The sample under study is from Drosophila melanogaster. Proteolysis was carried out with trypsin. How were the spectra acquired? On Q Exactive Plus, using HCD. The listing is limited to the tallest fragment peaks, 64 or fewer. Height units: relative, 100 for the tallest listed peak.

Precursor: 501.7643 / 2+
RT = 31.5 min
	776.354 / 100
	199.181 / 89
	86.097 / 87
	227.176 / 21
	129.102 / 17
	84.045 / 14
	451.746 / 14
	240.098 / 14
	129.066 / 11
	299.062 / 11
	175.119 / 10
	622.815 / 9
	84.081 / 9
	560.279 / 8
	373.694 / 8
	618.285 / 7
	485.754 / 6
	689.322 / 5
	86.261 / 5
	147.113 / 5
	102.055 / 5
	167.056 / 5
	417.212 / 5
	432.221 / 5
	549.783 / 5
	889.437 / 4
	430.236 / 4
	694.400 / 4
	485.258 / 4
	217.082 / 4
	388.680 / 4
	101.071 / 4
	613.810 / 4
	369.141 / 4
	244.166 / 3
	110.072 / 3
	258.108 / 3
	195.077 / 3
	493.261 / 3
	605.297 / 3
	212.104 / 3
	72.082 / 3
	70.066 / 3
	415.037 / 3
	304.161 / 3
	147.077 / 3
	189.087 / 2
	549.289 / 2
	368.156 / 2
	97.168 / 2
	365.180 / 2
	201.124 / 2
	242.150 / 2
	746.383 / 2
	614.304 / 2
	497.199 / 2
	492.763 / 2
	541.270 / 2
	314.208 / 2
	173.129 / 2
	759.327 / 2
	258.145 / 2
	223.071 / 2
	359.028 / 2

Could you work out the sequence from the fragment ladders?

With a charge of 2+, the precursor at m/z 501.7643 amounts to 1001.514 Da as a neutral molecule.

y fragments, read from the C-terminus, starting with one water and one proton (19.018):
y1 175.119: +156.101 = R
y2 304.161: +129.042 = E
y3 432.221: +128.060 = Q
y4 560.279: +128.058 = Q
y5 689.322: +129.043 = E
y6 776.354: +87.032 = S
y7 889.437: +113.083 = L/I
From the final y ion to the full peptide (MH+): 113.08 = L/I

b-ion ladder, read starting at the N-terminus, from a single proton (1.007):
b2 227.176: +226.169 = a mass that would fit L/I + L/I
b3 314.208: +87.032 = S

The spectrum matches LISEQQER, whose calculated mass is 1001.514 Da. Caveat: nothing in these steps tells L from I.

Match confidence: 99%
Matched peaks: 175.119 = y1+; 304.161 = y2+; 432.221 = y3+; 560.279 = y4+; 689.322 = y5+; 776.354 = y6+; 388.680 = y6++; 889.437 = y7+; 227.176 = b2+; 314.208 = b3+; 759.327 = y6-NH3+; 199.181 = a2+; 492.763 = precursor-H2O++; 173.129 = int(IS-CO); 189.087 = int(SE-CO); 201.124 = int(IS); 217.082 = int(SE); 240.098 = int(EQ-H2O); 258.108 = int(EQ); 84.045 = imm(E-H2O); 86.097 = imm(L/I); 101.071 = imm(Q); 102.055 = imm(E)